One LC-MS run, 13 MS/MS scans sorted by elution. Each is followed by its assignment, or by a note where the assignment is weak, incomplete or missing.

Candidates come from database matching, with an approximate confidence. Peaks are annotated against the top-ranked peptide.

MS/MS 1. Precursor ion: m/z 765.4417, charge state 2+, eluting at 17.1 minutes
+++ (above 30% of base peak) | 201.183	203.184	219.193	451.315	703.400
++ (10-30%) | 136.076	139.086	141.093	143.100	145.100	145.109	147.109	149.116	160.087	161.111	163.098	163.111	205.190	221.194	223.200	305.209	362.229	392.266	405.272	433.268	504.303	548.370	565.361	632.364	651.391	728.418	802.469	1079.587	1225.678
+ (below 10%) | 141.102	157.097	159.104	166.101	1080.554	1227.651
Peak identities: immonium Y 136.076, whole tag 305.209, b1 362.229, a2 405.272, b2 433.268, y1 451.315, b3 504.303, y2 565.361, b4 632.364, b5 703.400, y3 728.418, b6 802.469
Peptide call: (+304.21)-GAAQAVYNK(+304.21)
Posterior probability: 0.99
Chemical formula: C54[13C]14H112N18[15N]2O19; Mass error: -8.8 ppm; Neutral mass: 1528.869 Da; Specificity: one end was not made by the enzyme

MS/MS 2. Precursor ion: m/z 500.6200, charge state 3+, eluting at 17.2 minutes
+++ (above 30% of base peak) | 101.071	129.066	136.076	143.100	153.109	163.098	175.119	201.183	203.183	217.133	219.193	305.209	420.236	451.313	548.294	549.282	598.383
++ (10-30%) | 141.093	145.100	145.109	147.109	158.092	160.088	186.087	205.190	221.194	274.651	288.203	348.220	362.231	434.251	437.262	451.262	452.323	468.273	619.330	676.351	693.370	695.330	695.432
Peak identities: immonium Q 101.071, whole tag 305.209, y3^2 348.220, b1 420.236, y1 451.313, b2 548.294, y2 598.383, b3 619.330, b4 676.351, y3 695.432
Peptide call: (+304.21)-DQAGQPFK(+304.21) via the M+1 peak
Posterior probability: 0.99
Chemical formula: C53[13C]14H107N17[15N]2O19; Neutral mass: 1498.838 Da (M+1 peak)

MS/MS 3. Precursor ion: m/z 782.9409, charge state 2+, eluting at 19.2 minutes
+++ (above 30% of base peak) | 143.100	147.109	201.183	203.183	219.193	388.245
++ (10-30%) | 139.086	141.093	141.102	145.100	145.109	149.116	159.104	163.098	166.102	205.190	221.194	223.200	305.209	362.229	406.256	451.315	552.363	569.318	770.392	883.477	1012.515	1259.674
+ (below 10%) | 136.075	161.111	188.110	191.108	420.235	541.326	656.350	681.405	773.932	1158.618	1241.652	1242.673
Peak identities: immonium Y 136.075, whole tag 305.209, b1 406.256, y1 451.315, a2 541.326, y2 552.363, b2 569.318, b3 656.350, y3 681.405, b4 770.392, p-NH3^2 773.932, b5 883.477, b6 1012.515, y7 1158.618
Peptide call: (+304.21)-TYSNLETK(+304.21) via the M+1 peak
Posterior probability: 0.99
Chemical formula: C55[13C]14H114N16[15N]2O22; Neutral mass: 1563.867 Da (M+1 peak)

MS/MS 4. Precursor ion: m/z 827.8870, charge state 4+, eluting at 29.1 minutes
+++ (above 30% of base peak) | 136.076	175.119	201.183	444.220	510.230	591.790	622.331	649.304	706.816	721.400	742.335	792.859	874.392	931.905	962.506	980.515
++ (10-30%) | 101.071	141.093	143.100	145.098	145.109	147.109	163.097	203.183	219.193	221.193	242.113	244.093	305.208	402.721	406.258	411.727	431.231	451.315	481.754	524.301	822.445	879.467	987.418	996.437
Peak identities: immonium Q 101.071, immonium Y 136.076, whole tag 305.208, b1 406.258, b3 622.331, b4 721.400, b5 822.445, b6 879.467, b7-H2O 962.506, b7 980.515
Peptide call: (+304.21)-TTDVTGTIQDYTADDGSTVEM(+15.99)VMPGDRI
Posterior probability: 0.30
Close rivals: (+304.21)-TTDVTGTIQDYTADDGSTVEMVM(+15.99)PGDRI, 0.25
Too few site-determining ions to place the modification firmly.
Neutral mass: 3307.519 Da

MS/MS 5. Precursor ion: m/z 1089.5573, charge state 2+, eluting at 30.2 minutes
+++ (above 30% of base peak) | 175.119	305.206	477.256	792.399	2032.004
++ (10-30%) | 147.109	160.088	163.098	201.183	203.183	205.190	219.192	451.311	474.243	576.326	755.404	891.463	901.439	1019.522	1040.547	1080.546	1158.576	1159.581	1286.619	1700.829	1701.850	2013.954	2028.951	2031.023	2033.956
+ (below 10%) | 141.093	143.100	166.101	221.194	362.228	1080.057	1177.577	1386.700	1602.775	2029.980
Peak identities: y1 175.119, b1 362.228, y4 474.243, b2 477.256, b3 576.326, b5 792.399, b6 891.463, y9 901.439, b7 1019.522, p-H2O^2 1080.057, p-NH3^2 1080.546, y12 1158.576, b9-H2O 1159.581, b9 1177.577, y13 1286.619, y17 1700.829
Peptide call: (+304.21)-GDVSEVQASVAAGVENANR via the M+1 peak
Posterior probability: 0.99
Chemical formula: C82[13C]7H149N28[15N]O34; Neutral mass: 2177.100 Da (M+1 peak)

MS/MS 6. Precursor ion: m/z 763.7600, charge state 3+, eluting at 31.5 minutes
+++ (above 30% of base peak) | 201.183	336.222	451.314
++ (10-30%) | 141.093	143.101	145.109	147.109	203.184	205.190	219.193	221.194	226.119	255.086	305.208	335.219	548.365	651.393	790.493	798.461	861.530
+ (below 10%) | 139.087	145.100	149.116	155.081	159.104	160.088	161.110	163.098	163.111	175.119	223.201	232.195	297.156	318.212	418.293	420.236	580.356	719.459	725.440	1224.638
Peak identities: internal APG 226.119, internal AAPG 297.156, whole tag 305.208, y1 451.314, y2 580.356, y3 651.393, b4 719.459, b5 790.493, y4 798.461, b6 861.530
Peptide call: (+304.21)-TITVAAPGAASM(+15.99)VFAEK(+304.21) via the M+1 peak
Posterior probability: 0.85
Chemical formula: C88[13C]14H170N24[15N]2O30S; Neutral mass: 2288.258 Da (M+1 peak)

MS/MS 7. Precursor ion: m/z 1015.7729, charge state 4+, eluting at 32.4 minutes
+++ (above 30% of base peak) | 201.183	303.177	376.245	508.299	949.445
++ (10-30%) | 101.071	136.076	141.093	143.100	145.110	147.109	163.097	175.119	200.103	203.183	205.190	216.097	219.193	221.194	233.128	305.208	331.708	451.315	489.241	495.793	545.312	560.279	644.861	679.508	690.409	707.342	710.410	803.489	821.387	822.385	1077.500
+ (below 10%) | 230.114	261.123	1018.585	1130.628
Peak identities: immonium Q 101.071, immonium Y 136.076, y1 175.119, internal AQ 200.103, internal SGA 216.097, internal TQ 230.114, internal YP-CO 233.128, internal YP 261.123, y2 303.177, b1 376.245, y4 489.241, y5 560.279, b4 690.409, y6 707.342, internal YNK(+304.21) 710.410, b5 803.489, y7 821.387, y7 13C 822.385, y9 949.445, b8 1018.585, y10 1077.500, b16^2 1130.628
Peptide call: (+304.21)-ANSLISGAAQAVYNK(+304.21)YPYTTQMQGANFAADQR via the M+2 peak
Posterior probability: 0.85
Chemical formula: C164[13C]14H277N49[15N]2O55S; Neutral mass: 4059.062 Da (M+2 peak)

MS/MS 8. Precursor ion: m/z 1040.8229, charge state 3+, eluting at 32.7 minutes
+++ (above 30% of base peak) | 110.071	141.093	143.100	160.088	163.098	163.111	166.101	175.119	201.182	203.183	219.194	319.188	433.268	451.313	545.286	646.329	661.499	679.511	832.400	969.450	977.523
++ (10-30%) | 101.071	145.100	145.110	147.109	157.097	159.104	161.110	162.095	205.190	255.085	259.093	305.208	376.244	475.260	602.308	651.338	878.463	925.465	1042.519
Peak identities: immonium Q 101.071, immonium H 110.071, y1 175.119, whole tag 305.208, b1 433.268, y4 545.286, y5 646.329, b3 651.338, y7 832.400, y8 969.450
Peptide call: (+304.21)-QMSPLQQSQVM(+15.99)C(+57.02)DLANHADTPIC(+57.02)R
Posterior probability: 0.75
Close rivals: (+304.21)-QM(+15.99)SPLQQSQVMC(+57.02)DLANHADTPIC(+57.02)R, 0.15
Too few site-determining ions to place the modification firmly.
Neutral mass: 3119.447 Da

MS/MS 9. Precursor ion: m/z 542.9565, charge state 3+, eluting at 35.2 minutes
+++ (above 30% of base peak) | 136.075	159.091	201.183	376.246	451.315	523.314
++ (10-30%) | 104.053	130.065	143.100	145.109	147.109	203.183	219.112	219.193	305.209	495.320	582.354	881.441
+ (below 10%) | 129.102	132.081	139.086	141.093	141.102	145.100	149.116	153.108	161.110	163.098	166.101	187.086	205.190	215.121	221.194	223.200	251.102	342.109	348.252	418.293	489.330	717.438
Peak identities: immonium M 104.053, immonium Y 136.075, immonium W 159.091, whole tag 305.209, a1 348.252, b1 376.246, y1 451.315, a2 495.320, b2 523.314, y2 582.354, b5 881.441
Peptide call: (+304.21)-AFWGDYMK(+304.21) via the M+1 peak
Posterior probability: 0.99
Chemical formula: C63[13C]14H112N16[15N]2O18S; Neutral mass: 1625.848 Da (M+1 peak)

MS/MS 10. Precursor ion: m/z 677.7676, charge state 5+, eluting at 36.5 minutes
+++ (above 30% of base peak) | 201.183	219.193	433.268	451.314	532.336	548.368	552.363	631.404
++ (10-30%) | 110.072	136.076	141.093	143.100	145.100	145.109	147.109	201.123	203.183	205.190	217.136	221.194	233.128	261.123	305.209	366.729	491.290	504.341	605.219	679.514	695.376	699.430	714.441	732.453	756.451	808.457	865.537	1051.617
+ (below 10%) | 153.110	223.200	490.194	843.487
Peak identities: immonium H 110.072, immonium Y 136.076, internal VT 201.123, internal PY-CO 233.128, internal PY 261.123, whole tag 305.209, b1 433.268, y1 451.314, internal PYND 490.194, a2 504.341, b2 532.336, y2 552.363, internal PYNDD 605.219, b3 631.404, y3 699.430, b4-H2O 714.441, b4 732.453, y4 756.451, y13-H2O^2 808.457, y5 843.487
Peptide call: (+304.21)-QVVTPYNDDPFIGHLATPISASGFTK(+304.21) via the M+1 peak
Posterior probability: 0.85
Chemical formula: C141[13C]14H239N37[15N]2O45; Neutral mass: 3383.802 Da (M+1 peak)

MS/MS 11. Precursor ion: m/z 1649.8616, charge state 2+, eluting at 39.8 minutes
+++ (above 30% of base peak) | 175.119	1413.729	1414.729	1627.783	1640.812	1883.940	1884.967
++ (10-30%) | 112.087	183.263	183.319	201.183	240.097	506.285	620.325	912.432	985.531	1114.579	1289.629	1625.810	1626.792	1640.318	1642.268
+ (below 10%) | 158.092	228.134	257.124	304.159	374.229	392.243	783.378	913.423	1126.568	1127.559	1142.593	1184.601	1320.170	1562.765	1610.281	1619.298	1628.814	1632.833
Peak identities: immonium R-NH3 112.087, y1-NH3 158.092, y1 175.119, internal VQ 228.134, internal QQ 257.124, y2 304.159, b1 392.243, b2 506.285, b3 620.325, b4 783.378, b5 912.432, y8 985.531, y9 1114.579, b7 1126.568, y19^2 1142.593, y20-NH3^2 1184.601, b8 1289.629, y12 1413.729, y12 13C 1414.729, y14 1625.810, p-NH3^2 1640.318, p-NH3^2 13C 1640.812, b13 1883.940
Peptide call: (+304.21)-SNNYETLYILRPDLGEEVVQQQVER via the M+2 peak
Posterior probability: 0.99
Chemical formula: C137[13C]7H230N39[15N]O48; Neutral mass: 3297.709 Da (M+2 peak)

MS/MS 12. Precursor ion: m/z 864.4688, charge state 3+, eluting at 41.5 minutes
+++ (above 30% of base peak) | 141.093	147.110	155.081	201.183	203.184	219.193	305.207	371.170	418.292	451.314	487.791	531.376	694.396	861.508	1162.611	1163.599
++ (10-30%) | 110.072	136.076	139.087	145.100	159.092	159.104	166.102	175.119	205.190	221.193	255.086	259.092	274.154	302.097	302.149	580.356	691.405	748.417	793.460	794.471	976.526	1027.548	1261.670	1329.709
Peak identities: internal N(+0.98)GE 302.097, internal PGF 302.149, whole tag 305.207, b1 418.292, y1 451.314, b2 531.376, y2 580.356, b3 691.405, y3 694.396, y4 793.460, b5 861.508, b6 976.526, b9 1261.670
Peptide call: (+304.21)-LIC(+57.02)GIN(+0.98)GEVPGFSFVNEK(+304.21) via the M+2 peak
Posterior probability: 0.90
Chemical formula: C103[13C]14H185N27[15N]2O34S; Neutral mass: 2590.385 Da (M+2 peak)

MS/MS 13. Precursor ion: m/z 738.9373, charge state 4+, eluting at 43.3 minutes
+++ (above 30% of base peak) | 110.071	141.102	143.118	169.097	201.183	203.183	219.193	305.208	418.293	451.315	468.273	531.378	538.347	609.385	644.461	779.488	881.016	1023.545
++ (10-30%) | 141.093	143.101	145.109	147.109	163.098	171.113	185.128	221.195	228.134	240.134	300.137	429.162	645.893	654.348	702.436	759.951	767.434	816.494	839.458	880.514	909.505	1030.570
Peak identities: immonium H 110.071, internal PA-CO 141.102, internal IG-CO 143.118, internal PA 169.097, internal IG 171.113, internal AI 185.128, internal NI 228.134, internal PMA 300.137, whole tag 305.208, b1 418.293, y1 451.315, b2 531.378, y2 538.347, y3 609.385, b3 644.461, b9^2 645.893, b10^2 702.436, b11^2 759.951, y5 779.488, b12^2 816.494, b13^2 881.016, b16^2 1030.570
Peptide call: (+304.21)-LIIPANINHLN(+0.98)LEPMAIGIASK(+304.21) via the M+1 peak
Posterior probability: 0.85
Chemical formula: C120[13C]14H227N33[15N]2O36S; Neutral mass: 2951.720 Da (M+1 peak)

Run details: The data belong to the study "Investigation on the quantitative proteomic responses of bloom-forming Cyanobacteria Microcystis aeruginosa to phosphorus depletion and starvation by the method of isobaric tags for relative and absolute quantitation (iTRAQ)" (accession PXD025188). Taxonomy: Microcystis aeruginosa. Recorded for this sample: strain: FACHB-905; material: cells; medium: BG-11 with varied phosphorus; time: 7 days; mixed conditions: phosphorus 5.4 mg/L (2 replicates), 0.054 mg/L (3 replicates), 0 mg/L (3 replicates); fraction: SCX fraction 8. The digest was prepared with trypsin. The measurements used Q Exactive HF as the mass spectrometer and HCD for fragmentation.